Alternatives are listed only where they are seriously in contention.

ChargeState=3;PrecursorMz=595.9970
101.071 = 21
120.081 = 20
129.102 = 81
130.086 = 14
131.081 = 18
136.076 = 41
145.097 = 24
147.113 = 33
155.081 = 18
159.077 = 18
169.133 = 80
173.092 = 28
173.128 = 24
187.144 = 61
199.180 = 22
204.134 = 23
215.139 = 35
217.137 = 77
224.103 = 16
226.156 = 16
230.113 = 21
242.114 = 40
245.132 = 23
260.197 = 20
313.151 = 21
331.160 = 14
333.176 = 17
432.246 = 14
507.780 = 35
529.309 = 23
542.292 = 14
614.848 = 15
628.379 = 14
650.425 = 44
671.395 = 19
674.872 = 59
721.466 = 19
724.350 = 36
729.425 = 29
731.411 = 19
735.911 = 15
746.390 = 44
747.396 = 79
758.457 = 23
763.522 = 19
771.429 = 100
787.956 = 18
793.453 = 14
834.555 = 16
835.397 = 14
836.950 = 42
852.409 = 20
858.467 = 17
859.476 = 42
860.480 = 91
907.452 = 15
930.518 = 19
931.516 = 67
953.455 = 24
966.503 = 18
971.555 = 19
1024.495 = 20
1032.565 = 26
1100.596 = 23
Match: LMAELKELETVERPK
Confidence: very high, 99%
Formula: C78H136N20O25S; Error: -0.8 ppm; Intensity explained: 29%; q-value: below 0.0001; Observed mass: 1784.969 Da
Labelled peaks:
y13^2 771.43
y1-18 129.10
a2 217.14
y14^2 836.95
y1 147.11
y6 729.43
y4 529.31
y9 1100.60
b2 245.13
y11^2 671.40
y8 971.56
y7 858.47
y2-18 226.16
y12^2 735.91
y10^2 614.85
y9-17^2 542.29
y5 628.38
y1-17 130.09
Likely also present: LPKPTLIATQEYVEGK [z=3] - y2 204.13, y3 333.18, y4 432.25, b6 650.43, y6 724.35, y7 852.41, y8 953.46, y9 1024.50

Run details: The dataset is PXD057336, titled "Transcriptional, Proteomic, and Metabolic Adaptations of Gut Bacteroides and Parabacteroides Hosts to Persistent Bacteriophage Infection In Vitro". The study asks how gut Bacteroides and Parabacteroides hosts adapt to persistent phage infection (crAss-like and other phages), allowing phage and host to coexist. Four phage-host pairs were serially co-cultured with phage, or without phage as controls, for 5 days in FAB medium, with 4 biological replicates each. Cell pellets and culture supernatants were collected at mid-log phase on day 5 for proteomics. The protein sample was treated with trypsin for digestion. Data were collected with HCD fragmentation on Orbitrap Exploris 480.